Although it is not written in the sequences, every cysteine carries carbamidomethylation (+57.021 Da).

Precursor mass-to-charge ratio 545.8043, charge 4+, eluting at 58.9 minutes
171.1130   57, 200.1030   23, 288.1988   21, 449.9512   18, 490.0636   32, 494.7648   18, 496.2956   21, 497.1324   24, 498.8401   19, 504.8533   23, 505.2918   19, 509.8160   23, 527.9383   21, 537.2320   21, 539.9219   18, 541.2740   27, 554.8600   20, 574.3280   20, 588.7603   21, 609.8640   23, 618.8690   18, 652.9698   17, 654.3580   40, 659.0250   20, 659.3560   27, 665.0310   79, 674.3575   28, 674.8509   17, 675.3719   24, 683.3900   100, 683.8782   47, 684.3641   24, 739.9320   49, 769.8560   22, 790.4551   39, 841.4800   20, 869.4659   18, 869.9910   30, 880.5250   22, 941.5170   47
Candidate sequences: {"VAQGSGTTLEEVKLLLEQHK": "90%"}
Elemental formula: C95H162N26O32; Intensity explained: 38%; Cleavages seen: 9 of 19; Source protein: signal-recognition-particle GTPase (TGME49_313100, A0A125YIZ8); Protein positions: 474-493; Precursor neutral mass: 2179.188 Da; Order not shown by the fragments: V1-A2, G4-T7, E11-K13, E17-K20
Assigned peaks:
mz,ion
171.1130,b2+
496.2956,y8-NH3++
541.2740,y4+
609.8640,y10-H2O++
618.8690,y10++
654.3580,y5+
683.3900,y11++
739.9320,y12++
790.4551,y13++
880.5250,y7+
941.5170,y17++

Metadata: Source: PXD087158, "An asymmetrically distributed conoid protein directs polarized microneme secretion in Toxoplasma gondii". The sample derives from Toxoplasma gondii ME49. Digestion enzyme: trypsin.